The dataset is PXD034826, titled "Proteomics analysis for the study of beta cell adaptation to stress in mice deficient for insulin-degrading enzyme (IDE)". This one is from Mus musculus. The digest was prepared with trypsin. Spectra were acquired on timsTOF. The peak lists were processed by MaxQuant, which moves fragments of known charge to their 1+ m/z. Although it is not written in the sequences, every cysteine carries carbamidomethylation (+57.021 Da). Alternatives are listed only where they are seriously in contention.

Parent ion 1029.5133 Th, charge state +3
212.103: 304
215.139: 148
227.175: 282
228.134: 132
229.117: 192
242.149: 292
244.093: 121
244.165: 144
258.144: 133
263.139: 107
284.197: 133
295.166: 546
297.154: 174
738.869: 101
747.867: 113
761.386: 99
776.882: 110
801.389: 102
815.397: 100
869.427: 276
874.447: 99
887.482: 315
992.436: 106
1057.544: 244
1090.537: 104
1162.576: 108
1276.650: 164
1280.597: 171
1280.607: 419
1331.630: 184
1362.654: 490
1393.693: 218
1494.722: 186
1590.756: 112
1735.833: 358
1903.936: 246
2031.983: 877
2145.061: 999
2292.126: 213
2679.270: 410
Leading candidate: AILGTHSGHSFGDLTGPSPAQLFQDSGLLY (very likely, 90%)
Modifications: none | Precursor mass error: +1.2 ppm | Explained intensity: 65% | Backbone bonds with an ion: 11 of 29 | Source protein: Receptor-type tyrosine-protein phosphatase-like N (Ptprn, Q60673) | Position in protein: 251-280 | Species: Mus musculus
Peak annotations:
215.14  internal LT
227.18  internal IL
229.12  internal DL
242.15  internal QL
244.09  internal QD
258.14  internal SGL
284.20  internal ILG
295.17  y2
297.15  internal PAQ
738.87  b15-H2O²⁺
747.87  b15²⁺
874.45  b9
1090.54  b11-H2O
1280.60  b13
1331.63  b27-NH3²⁺
1393.69  b14
1494.72  b15
1735.83  b18
1903.94  b20
2031.98  b21
2145.06  b22
2292.13  b23
2679.27  b27